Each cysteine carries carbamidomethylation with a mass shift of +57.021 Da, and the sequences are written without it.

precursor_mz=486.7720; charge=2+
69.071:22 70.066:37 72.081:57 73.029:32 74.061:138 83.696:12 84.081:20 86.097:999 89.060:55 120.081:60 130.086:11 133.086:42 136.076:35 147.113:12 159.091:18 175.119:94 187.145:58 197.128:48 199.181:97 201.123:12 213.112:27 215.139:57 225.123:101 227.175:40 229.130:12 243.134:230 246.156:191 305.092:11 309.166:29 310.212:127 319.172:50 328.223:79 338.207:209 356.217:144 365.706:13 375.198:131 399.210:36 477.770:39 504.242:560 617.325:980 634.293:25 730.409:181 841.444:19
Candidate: [Acetyl]-SLILVDDR
Estimated probability: 90%
Modified residues: acetylation on the N-terminus
Calculated monoisotopic mass: 971.5288 Da
Explained intensity: 76%
Backbone bonds with an ion: 4 of 7
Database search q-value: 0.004
Order not shown by the fragments: S1-L2, V5-D7
Fragment assignments: Imm-V = 72.081, Imm-L/I = 86.097, y1 = 175.119, internal-LI-CO = 199.181, a2 = 215.139, b2-H2O = 225.123, internal-LI = 227.175, b2 = 243.134, y5²⁺ = 309.166, a3 = 328.223, b3-H2O = 338.207, b3 = 356.217, y6²⁺ = 365.706, precursor-H2O²⁺ = 477.770, y4 = 504.242, y5 = 617.325, y6 = 730.409

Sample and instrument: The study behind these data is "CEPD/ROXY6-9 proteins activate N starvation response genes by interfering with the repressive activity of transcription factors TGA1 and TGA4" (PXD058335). organism=Arabidopsis thaliana. Recorded for this sample: strain: Col-0; material: root; treatment: biotin 150 µM, 1 h; extract: streptavidin pull-down of biotinylated proteins. Proteins were subjected to digestion with trypsin. The mass spectrometer used for acquisition was Q Exactive HF. Processing: isotope clusters collapsed and converted to charge 1; other peaks left as measured.